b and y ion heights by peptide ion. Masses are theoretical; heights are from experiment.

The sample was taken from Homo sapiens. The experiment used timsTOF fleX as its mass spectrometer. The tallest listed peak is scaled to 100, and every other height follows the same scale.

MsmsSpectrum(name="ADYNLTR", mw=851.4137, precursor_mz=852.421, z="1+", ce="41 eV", ms2={464.178: (100, "b4"), 503.294: (27, "y4"), 577.262: (8, "b5"), 666.357: (48, "y5"), 678.309: (32, "b6"), 781.384: (38, "y6")})

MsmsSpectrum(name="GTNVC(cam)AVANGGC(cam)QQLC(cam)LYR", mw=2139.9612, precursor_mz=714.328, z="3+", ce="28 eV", ms2={338.182: (45, "y2"), 372.188: (36, "b4"), 426.723: (52, "y6++"), 451.266: (42, "y3"), 532.218: (57, "b5"), 570.768: (79, "y8++"), 611.297: (64, "y4"), 702.324: (55, "b7"), 720.330: (50, "y12++"), 724.381: (82, "y5"), 769.864: (47, "y13++"), 773.361: (18, "b8"), 805.382: (79, "y14++"), 852.440: (100, "y6"), 885.398: (81, "y15++"), 887.404: (61, "b9"), 980.498: (10, "y7"), 1140.529: (10, "y8"), 1289.536: (41, "b13"), 1439.652: (18, "y12")})

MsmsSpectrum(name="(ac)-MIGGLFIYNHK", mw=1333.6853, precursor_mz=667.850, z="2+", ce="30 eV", ms2={398.215: (94, "y3"), 401.185: (89, "b4"), 561.278: (100, "y4"), 661.338: (79, "b6"), 674.362: (73, "y5"), 821.430: (61, "y6"), 934.515: (40, "y7"), 991.536: (47, "y8"), 1048.557: (29, "y9")})

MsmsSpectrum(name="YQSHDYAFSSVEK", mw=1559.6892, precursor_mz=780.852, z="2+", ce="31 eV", ms2={276.155: (49, "y2"), 375.224: (45, "y3"), 516.220: (50, "b4"), 549.288: (100, "y5"), 631.247: (28, "b5"), 696.356: (73, "y6"), 767.393: (71, "y7"), 794.310: (11, "b6"), 865.348: (21, "b7"), 930.457: (43, "y8"), 1012.416: (44, "b8"), 1045.484: (37, "y9"), 1099.448: (46, "b9"), 1182.543: (25, "y10"), 1186.480: (33, "b10"), 1269.575: (58, "y11"), 1414.591: (87, "b12")})

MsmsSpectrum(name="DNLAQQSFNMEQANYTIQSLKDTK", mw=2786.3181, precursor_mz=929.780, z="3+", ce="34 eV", ms2={248.160: (89, "y2"), 343.161: (86, "b3"), 414.198: (53, "b4"), 670.315: (65, "b6"), 1015.996: (100, "y17++"), 1123.542: (38, "y19++"), 1187.571: (65, "y20++")})

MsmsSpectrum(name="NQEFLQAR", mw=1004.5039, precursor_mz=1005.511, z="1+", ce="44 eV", ms2={519.220: (76, "b4"), 634.367: (100, "y5"), 763.410: (36, "y6"), 831.400: (32, "b7"), 891.468: (31, "y7")})

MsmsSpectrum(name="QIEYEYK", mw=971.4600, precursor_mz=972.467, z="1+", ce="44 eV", ms2={371.193: (91, "b3"), 534.256: (12, "b4"), 602.282: (86, "y4"), 663.298: (57, "b5"), 731.325: (100, "y5"), 826.362: (42, "b6")})

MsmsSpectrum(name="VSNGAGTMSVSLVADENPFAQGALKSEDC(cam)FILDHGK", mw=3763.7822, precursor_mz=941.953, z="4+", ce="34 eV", ms2={301.151: (52, "b3"), 358.172: (50, "b4"), 429.209: (50, "b5"), 486.231: (18, "b6"), 552.761: (66, "y9++"), 587.278: (37, "b7"), 805.351: (25, "b9"), 816.906: (44, "y14++"), 845.417: (100, "y15++"), 904.419: (53, "b10"), 909.446: (8, "y16++"), 944.965: (19, "y17++"), 991.451: (48, "b11"), 1018.499: (58, "y18++"), 1067.025: (50, "y19++"), 1104.514: (50, "y9"), 1104.535: (59, "b12"), 1124.047: (45, "y20++"), 1203.604: (16, "b13"), 1246.082: (52, "y22++"), 1274.641: (47, "b14"), 1281.600: (64, "y23++"), 1331.134: (43, "y24++")})